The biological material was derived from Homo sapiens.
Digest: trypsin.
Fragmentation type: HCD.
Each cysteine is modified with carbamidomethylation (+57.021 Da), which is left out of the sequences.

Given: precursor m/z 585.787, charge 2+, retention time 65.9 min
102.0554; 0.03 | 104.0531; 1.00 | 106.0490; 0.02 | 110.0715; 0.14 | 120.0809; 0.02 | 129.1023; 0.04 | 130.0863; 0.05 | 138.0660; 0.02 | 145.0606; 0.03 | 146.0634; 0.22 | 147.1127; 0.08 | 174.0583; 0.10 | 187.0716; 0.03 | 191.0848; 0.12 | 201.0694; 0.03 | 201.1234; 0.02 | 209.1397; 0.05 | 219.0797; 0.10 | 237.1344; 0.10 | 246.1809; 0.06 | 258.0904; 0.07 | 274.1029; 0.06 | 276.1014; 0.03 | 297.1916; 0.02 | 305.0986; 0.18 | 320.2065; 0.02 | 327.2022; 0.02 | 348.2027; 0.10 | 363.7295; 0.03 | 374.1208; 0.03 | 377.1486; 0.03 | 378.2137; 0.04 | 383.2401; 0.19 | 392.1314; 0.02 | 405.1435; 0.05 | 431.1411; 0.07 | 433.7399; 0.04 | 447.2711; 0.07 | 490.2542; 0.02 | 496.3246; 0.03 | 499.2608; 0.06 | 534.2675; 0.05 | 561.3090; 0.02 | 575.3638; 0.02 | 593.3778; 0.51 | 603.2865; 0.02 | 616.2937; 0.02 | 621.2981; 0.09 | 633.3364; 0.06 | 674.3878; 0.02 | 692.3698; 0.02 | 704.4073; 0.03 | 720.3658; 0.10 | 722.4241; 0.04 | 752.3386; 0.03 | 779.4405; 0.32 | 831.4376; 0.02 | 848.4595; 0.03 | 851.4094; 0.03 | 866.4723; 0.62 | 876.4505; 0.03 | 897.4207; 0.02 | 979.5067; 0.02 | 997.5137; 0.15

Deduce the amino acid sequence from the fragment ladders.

A neutral mass of 1169.559 Da follows from the precursor at m/z 585.787 with charge 2+.

y series (read from the C-terminus; start 19.018, water plus a proton):
y1 147.1127: +128.0949 = K
y2 246.1809: +99.0682 = V
y3 383.2401: +137.0592 = H
y4 496.3246: +113.0845 = L/I
y5 593.3778: +97.0532 = P
y6 722.4241: +129.0463 = E
y7 779.4405: +57.0164 = G
y8 866.4723: +87.0318 = S
y9 997.5137: +131.0414 = M
Subtract the last y ion from the whole peptide (MH+): 173.05 = M with the terminal +42.01

Reading from the N-terminal end, the b series starts at a proton (1.007):
b1 174.0583: +173.0510 = M with the terminal +42.01
b2 305.0986: +131.0403 = M
b3 392.1314: +87.0328 = S

Sequence matched: (+42.01)-MMSGEPLHVK (theoretical mass 1169.557 Da). Telling L from I takes more than these masses.

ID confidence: 99%
Annotation: immonium E 102.0554; immonium M 104.0531; immonium H 110.0715; y1-H2O 129.1023; y1-NH3 130.0863; internal SG 145.0606; a1 146.0634; y1 147.1127; b1 174.0583; internal GE 187.0716; internal MS-CO 191.0848; internal MS-H2O 201.0694; internal HV-CO 209.1397; internal MS 219.0797; internal HV 237.1344; y2 246.1809; internal MSG-H2O 258.0904; internal SGE 274.1029; internal MSG 276.1014; y5++ 297.1916; b2 305.0986; internal PLH 348.2027; b3-H2O 374.1208; y3 383.2401; b3 392.1314; internal MSGE 405.1435; b4-H2O 431.1411; y8++ 433.7399; internal PLHV 447.2711; y9-H2O++ 490.2542; y4 496.3246; y9++ 499.2608; y5 593.3778; y6-H2O 704.4073; y6 722.4241; y7 779.4405; y8-H2O 848.4595; y8 866.4723; y9-H2O 979.5067; y9 997.5137